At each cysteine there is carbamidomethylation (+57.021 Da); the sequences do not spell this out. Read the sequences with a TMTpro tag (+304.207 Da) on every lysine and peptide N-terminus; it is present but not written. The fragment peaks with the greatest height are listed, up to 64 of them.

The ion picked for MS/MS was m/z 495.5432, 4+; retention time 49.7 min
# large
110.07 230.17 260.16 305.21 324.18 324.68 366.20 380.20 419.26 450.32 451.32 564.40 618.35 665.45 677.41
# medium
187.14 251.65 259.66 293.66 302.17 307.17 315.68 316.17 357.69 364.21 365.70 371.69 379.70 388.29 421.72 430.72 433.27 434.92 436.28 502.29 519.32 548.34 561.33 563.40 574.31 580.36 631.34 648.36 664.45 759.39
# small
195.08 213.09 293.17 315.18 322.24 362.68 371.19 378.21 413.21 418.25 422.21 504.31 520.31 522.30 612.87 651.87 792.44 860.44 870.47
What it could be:
1) QAGGHKDPEK [99%]
Precursor error: +1.0 ppm
Bond coverage: 9 of 9
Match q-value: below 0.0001
From protein: Tubulin-specific chaperone E (TBCE, Q15813)
Residues: 395-404
Observed mass: 1978.144 Da
Order not shown by the fragments: none
Assignments:
| m/z | ion |
|---|---|
| 110.07 | imm. H |
| 305.21 | intact tag |
| 378.21 | b5²⁺ |
| 433.27 | b1 |
| 434.92 | b7³⁺ |
| 451.32 | y1 |
| 504.31 | b2 |
| 561.33 | b3 |
| 580.36 | y2 |
| 612.87 | y5²⁺ |
| 618.35 | b4 |
| 651.87 | b7²⁺ |
| 677.41 | y3 |
| 792.44 | y4 |

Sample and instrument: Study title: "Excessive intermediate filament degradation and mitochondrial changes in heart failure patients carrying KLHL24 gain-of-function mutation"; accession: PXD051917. Organism of origin: Homo sapiens. The digesting enzyme was trypsin. How were the spectra acquired? On Orbitrap Exploris 480, using HCD.